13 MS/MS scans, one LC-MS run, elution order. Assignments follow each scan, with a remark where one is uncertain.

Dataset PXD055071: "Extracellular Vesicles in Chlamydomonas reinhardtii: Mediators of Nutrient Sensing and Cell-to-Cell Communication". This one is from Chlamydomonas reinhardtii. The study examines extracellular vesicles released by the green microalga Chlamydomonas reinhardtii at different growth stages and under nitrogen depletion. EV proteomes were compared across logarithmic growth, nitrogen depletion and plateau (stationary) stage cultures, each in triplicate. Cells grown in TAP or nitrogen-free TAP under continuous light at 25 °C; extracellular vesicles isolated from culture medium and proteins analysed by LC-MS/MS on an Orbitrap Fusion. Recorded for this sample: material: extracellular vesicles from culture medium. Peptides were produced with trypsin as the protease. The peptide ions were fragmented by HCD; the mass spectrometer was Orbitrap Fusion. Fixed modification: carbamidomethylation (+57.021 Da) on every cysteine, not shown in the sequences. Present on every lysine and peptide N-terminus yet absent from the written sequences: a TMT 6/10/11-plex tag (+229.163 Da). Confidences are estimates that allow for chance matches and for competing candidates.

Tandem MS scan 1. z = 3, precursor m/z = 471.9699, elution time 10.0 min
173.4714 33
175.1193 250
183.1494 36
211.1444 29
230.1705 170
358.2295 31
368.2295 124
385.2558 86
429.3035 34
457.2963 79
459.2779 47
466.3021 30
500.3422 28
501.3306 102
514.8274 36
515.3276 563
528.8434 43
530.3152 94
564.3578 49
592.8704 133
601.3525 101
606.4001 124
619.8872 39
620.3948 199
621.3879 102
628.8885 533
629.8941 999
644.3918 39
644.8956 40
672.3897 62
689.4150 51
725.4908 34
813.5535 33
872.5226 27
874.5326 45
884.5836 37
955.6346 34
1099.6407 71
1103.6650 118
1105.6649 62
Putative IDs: {"GATAAAKPLR": 0.99}
PTMs: only the fixed ones
Calculated monoisotopic mass: 1412.8869 Da
Explained intensity: 43%
Assignments:
y1 175.12
cleaved tag 230.17
b2 358.23
y3-NH3 368.23
y3 385.26
b3 459.28
int AAK 500.34
b7 2+ 515.33
y8 2+ 528.84
b4 530.32
y9 2+ 564.36
b5 601.35
b9 2+ 620.39
a6 644.39
b6 672.39
y4-NH3 725.49
y5 813.55
y6 884.58
y7 955.63

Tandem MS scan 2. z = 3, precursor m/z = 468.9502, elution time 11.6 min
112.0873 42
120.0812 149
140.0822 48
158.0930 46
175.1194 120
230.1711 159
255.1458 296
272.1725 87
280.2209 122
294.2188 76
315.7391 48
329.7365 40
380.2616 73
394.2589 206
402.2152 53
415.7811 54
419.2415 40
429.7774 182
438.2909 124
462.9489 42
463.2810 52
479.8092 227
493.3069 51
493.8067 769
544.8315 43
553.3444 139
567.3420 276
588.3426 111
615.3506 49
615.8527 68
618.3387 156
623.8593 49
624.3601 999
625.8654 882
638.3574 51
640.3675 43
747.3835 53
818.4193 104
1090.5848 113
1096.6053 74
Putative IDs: {"KAEAQFPR": 0.99}
PTMs: only the fixed ones
Calculated monoisotopic mass: 1403.8291 Da
Explained intensity: 47%
Assignments:
imm(R-NH3) 112.09
imm(F) 120.08
y1-NH3 158.09
y1 175.12
cleaved tag 230.17
y2-NH3 255.15
y2 272.17
b1 2+ 294.22
b2 2+ 329.74
b3 2+ 394.26
y3-NH3 402.22
y3 419.24
b4 2+ 429.78
parent-H2O 3+ 462.95
parent-NH3 3+ 463.28
b5 2+ 493.81
b6 2+ 567.34
y5 618.34
y6 747.38
y7 818.42

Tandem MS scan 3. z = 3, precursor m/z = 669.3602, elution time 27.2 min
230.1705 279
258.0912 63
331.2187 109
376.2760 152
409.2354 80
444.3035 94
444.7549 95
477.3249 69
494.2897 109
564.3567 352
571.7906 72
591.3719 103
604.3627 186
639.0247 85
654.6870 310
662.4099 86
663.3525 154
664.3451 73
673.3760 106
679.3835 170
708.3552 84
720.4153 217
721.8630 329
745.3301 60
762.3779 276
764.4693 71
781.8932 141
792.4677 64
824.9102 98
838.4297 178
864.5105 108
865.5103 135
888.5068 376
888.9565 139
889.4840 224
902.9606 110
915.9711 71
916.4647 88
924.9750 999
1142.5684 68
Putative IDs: unassigned

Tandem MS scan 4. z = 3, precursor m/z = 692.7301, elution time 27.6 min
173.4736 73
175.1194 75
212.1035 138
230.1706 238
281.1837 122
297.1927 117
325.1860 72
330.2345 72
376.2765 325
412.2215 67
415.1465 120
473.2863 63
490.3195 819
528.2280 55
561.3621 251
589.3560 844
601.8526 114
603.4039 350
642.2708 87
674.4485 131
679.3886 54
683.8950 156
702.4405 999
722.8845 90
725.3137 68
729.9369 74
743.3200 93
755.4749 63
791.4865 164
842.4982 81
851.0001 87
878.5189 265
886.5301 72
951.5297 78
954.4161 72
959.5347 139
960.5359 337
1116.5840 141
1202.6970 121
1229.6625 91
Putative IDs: {"AEISTLKQEIEAER isolated at M+1": 0.40, "DKTGQGVDDVLNK": 0.05}
The evidence is split between these peptides.
Assignments for the first candidate:
y1 175.12
cleaved tag 230.17
b9 2+ 729.94
b11-NH3 2+ 842.50
b11 2+ 851.00
b12 2+ 886.53

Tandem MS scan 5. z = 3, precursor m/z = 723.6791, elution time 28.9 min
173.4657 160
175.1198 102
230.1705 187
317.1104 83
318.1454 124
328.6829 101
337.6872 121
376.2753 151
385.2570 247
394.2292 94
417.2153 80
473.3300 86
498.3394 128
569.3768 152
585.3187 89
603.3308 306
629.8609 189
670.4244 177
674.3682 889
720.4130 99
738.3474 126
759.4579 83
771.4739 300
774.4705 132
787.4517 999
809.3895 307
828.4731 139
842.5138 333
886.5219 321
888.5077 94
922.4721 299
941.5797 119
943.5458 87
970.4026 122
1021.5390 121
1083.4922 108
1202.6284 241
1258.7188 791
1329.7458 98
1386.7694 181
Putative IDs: {"SYEEALVLCEYM[Oxidation]PYR isolated at M+1": 0.60}
Assignments:
y1 175.12
cleaved tag 230.17
b4 738.35
b5 809.39
b6 922.47
y7-CH4SO 970.40
b7 1021.54
y8-CH4SO 1083.49

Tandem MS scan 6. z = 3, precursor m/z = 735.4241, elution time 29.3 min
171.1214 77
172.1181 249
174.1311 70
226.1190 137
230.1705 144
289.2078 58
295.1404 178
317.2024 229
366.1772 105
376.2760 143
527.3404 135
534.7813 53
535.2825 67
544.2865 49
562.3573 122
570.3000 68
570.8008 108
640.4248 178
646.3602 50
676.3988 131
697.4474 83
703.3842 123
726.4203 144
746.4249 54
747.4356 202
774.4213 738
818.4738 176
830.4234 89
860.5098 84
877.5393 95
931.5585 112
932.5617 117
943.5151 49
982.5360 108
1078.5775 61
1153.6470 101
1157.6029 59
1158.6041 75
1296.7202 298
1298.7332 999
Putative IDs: {"SSELGAPQSAIIAANWK isolated at M+3": 0.90}
PTMs: only the fixed ones
Calculated monoisotopic mass: 2200.2258 Da
Explained intensity: 44%
Assignments:
int GAP 226.12
cleaved tag 230.17
a1 289.21
b1 317.20
y1 376.28
y2 562.36
b4 646.36
y3 676.40
b5 703.38
a6 746.42
y4 747.44
b6 774.42
y5 818.47
y6 931.56
y6 M+1 932.56
b10 1157.60
b10 M+1 1158.60

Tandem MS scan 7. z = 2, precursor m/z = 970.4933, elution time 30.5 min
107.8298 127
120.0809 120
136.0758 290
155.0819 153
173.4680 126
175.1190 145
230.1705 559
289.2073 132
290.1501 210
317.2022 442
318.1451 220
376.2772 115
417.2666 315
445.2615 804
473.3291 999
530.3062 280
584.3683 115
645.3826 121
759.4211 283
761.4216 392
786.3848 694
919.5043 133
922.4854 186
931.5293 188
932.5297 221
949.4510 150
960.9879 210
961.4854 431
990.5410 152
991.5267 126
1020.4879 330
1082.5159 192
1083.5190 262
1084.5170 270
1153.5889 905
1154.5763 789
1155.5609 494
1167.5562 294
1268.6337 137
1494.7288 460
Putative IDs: {"SQPEDYAFIENALGR isolated at M+1": 0.99}
PTMs: only the fixed ones
Calculated monoisotopic mass: 1937.9686 Da
Explained intensity: 48%
Assignments:
imm(F) 120.08
imm(Y) 136.08
y1 175.12
cleaved tag 230.17
a1 289.21
b1 317.20
a2 417.27
b2 445.26
y5 530.31
b5 786.38
y8 919.50
b6 949.45
parent-H2O 2+ 960.99
parent-NH3 2+ 961.49
y9 990.54
b7 1020.49
b8 1167.56
y11 1268.63
y13 1494.73

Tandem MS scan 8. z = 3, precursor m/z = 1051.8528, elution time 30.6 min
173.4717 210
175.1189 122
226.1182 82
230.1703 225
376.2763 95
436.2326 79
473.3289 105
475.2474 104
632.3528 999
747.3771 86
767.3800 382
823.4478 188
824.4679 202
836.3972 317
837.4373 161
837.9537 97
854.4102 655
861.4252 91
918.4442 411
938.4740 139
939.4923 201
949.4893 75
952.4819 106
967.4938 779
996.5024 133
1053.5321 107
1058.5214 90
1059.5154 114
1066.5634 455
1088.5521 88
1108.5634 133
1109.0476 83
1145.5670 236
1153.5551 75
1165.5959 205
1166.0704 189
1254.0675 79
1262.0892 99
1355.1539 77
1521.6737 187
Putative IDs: {"TYTLDDVPDDDKYTGGDVAPFFSR isolated at M+1": 0.80}
Assignments:
y1 175.12
cleaved tag 230.17
b5 823.45
b6 938.47
y15 2+ 952.48
y17 2+ 1058.52

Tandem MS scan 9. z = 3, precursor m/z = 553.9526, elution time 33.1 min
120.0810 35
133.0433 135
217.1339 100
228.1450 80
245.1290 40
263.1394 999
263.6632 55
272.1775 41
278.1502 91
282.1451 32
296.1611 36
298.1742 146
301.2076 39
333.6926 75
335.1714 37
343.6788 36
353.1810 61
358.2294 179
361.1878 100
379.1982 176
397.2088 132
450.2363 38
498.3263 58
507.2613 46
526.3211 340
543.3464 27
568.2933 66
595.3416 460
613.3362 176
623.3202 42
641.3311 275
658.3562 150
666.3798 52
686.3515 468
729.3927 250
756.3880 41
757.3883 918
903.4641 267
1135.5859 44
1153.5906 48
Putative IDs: {"AGPACAPPTTPFPF": 0.99}
PTMs: only the fixed ones
Calculated monoisotopic mass: 1658.8330 Da
Explained intensity: 71%
Assignments:
imm(F) 120.08
imm(C(cam)) 133.04
y2-H2O 245.13
y2 263.14
int PPT-H2O 278.15
int PPT 296.16
b1 301.21
b2 358.23
int PPTT 397.21
a4 498.33
y4 507.26
b4 526.32
int PPTTPF 641.33
a5 658.36
b5 686.35
a6 729.39
b6 757.39
y8 903.46
b10-H2O 1135.59
b10 1153.59

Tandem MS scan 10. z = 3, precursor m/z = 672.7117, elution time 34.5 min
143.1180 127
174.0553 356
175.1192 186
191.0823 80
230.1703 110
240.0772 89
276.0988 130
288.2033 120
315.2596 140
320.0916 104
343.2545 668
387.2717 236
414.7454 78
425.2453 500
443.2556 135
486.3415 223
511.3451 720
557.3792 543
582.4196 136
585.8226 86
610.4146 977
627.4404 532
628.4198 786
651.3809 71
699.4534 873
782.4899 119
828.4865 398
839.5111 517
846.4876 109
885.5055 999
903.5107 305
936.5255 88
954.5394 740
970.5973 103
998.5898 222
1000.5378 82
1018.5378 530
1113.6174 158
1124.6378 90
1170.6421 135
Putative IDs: {"IPAVW[Dioxidation]GIDGM[Oxidation]AAAVVLR": 0.90}
PTMs: dioxidation on W5 and oxidation on M10
Calculated monoisotopic mass: 2015.1077 Da
Explained intensity: 84%
Assignments:
y1 175.12
cleaved tag 230.17
int W[Dioxidation]G 276.10
y2 288.20
a1 315.26
int DGM[Oxidation] 320.09
b1 343.25
y3 387.27
y4 486.34
b3 511.35
y5 557.38
a4 582.42
y12-H2O 2+ 585.82
b4 610.41
y6 628.42
parent-CH4SO 3+ 651.38
y7 699.45
y8-CH4SO 782.49
b5 828.49
y9-CH4SO 839.51
y8 846.49
b6 885.51
y9 903.51
y10-CH4SO 954.54
a7 970.60
b7 998.59
y10 1018.54
b8 1113.62
y12-CH4SO 1124.64
b9 1170.64

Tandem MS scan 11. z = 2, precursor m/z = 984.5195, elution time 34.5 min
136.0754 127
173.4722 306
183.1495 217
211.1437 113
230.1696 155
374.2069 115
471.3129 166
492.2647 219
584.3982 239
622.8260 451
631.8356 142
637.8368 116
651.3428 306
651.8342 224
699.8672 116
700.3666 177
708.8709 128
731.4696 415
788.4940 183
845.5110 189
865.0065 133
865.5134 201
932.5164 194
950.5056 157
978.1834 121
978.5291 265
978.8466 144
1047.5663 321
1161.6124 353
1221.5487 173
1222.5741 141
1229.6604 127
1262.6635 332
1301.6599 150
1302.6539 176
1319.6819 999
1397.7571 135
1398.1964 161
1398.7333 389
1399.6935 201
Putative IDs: {"LQLFGGSDNTGPLYVTG": 0.99}
PTMs: only the fixed ones
Calculated monoisotopic mass: 1967.0203 Da
Explained intensity: 54%
Assignments:
imm(Y) 136.08
int PL-CO 183.15
int PL 211.14
cleaved tag 230.17
int PLY 374.21
b2 471.31
b3 584.40
b4 731.47
b5 788.49
b6 845.51
b8 1047.57
b9 1161.61
b10 1262.66
b11-H2O 1301.66
b11-NH3 1302.65
b11 1319.68
b12-H2O 1398.73
b12-NH3 1399.69

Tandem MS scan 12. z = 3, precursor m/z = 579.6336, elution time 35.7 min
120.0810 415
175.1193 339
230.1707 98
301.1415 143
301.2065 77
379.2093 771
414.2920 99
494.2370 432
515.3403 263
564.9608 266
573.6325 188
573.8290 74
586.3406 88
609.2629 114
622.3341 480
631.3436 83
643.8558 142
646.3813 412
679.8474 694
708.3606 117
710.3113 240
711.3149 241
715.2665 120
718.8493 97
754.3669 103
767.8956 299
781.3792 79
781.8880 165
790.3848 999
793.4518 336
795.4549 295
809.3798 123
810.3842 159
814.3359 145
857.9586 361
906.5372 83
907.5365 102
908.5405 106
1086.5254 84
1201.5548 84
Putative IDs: unassigned

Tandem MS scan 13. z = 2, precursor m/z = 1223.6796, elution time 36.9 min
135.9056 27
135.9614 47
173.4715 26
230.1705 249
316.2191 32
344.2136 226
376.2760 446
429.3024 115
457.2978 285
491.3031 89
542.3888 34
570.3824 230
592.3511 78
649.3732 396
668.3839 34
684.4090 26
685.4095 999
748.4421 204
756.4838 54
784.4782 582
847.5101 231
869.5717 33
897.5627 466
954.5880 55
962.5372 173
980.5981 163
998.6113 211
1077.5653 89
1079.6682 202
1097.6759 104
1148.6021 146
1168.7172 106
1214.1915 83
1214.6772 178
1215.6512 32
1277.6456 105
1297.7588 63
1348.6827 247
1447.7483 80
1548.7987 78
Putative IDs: {"NLLDVITVAEADDVVGTDK isolated at M+1": 0.99}
PTMs: only the fixed ones
Calculated monoisotopic mass: 2444.3416 Da
Explained intensity: 96%
Assignments:
cleaved tag 230.17
a1 316.22
b1 344.21
y1 376.28
a2 429.30
b2 457.30
y2 491.30
a3 542.39
b3 570.38
y3 592.35
y4 649.37
b4-NH3 668.38
b4 685.41
y5 748.44
a5 756.48
b5 784.48
y6 847.51
a6 869.57
b6 897.56
y7 962.54
b7-H2O 980.60
b7 998.61
y8 1077.57
b8-H2O 1079.67
b8 1097.68
y9 1148.60
b9 1168.72
parent-NH3 2+ 1214.68
y10 1277.65
b10 1297.76
y11 1348.68
y12 1447.75
y13 1548.80